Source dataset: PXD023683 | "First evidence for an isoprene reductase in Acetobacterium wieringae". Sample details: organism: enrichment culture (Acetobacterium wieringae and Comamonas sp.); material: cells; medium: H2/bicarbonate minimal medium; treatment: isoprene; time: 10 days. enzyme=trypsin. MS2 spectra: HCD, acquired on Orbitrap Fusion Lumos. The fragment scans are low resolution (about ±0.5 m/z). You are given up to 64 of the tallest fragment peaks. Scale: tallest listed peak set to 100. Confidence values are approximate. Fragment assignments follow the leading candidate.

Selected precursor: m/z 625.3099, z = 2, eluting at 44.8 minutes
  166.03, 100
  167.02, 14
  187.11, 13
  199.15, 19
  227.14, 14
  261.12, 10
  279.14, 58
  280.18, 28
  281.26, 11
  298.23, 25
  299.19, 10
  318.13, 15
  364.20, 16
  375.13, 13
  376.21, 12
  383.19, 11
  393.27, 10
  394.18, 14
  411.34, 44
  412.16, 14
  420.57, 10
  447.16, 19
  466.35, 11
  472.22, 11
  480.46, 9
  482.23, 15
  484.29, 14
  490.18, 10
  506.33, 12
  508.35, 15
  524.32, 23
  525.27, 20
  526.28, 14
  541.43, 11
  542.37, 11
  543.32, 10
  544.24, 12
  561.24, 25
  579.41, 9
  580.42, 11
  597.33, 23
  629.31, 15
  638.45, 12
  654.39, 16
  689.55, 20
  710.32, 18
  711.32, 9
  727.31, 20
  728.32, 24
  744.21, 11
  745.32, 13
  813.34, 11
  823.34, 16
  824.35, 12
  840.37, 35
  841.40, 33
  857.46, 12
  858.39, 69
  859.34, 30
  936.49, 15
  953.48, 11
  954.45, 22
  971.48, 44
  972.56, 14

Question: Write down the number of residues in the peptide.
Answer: The peptide has 11 residues.

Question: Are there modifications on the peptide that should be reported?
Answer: No modifications to list.

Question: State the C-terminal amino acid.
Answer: Phenylalanine, symbol F.

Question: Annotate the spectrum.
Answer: y1 +F = 166.03 | y2 +L = 279.14 | y6 = 689.55 | b2 +AD = 187.11 | b3 +M = 318.13 | b4 +E = 447.16 | b5 +N = 561.24 | b7 +PS = 745.32 | b8 +L = 858.39 | b9 +L = 971.48 | b5-NH3 = 544.24 | b7-H2O = 727.31 | b7-NH3 = 728.32 | b8-H2O = 840.37 | b9-H2O = 953.48 | b9-NH3 = 954.45 | b8 M+1 = 859.34 | b9 M+1 = 972.56

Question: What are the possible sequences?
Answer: ADMENPSLLLF (secure)

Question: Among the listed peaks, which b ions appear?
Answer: b2, b3, b4, b5, b7, b8 and b9.

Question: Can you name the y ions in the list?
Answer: y1, y2 and y6.

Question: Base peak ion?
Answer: It is y1 at m/z 166.03: the last residue (F), charge 1+.